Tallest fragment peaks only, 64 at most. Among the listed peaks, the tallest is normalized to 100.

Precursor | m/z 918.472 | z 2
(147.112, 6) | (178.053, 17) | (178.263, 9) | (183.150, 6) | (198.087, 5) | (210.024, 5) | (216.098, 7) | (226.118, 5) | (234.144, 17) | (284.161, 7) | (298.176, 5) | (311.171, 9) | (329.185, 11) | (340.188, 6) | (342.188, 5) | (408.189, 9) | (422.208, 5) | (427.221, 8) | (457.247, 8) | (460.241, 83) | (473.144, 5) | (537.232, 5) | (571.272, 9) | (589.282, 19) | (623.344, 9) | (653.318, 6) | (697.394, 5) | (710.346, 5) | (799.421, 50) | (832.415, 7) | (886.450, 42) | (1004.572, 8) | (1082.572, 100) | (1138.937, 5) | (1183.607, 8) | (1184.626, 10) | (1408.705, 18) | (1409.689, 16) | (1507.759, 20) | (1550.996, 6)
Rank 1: LSQVN[-17.0265]GATPVSPIEPESK (70%)
Neutral mass: 1834.929 Da
Explained peaks:
y10+ 1082.572
y4+ 460.241
y7+ 799.421
y8+ 886.450
y15+ 1507.759
y5+ 589.282
y14+ 1408.705
y2+ 234.144
b3+ 329.185
b3-H2O+ 311.171
y5-H2O+ 571.272
internal-PVSPIE 623.344
internal-SPIE 427.221
y11+ 1183.607
internal-PVS 284.161
internal-SQ 216.098
internal-PIE 340.188
y1+ 147.112
b7+ 653.318
internal-SQ-H2O 198.087
internal-TPV 298.176

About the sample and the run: Source species: Mus musculus. Sample conditions: strain: EGFP-SSC cell line; material: spermatogonial stem cell lysate; treatment: H3K9me2 peptide bait; time: 48 h differentiation co-culture; extract: biotin-streptavidin peptide pull-down, on-bead digest. For digestion, trypsin was used. Instrument: Orbitrap Fusion Lumos. Multiply charged fragments may be listed at their singly charged m/z, since the data were charge-deconvoluted.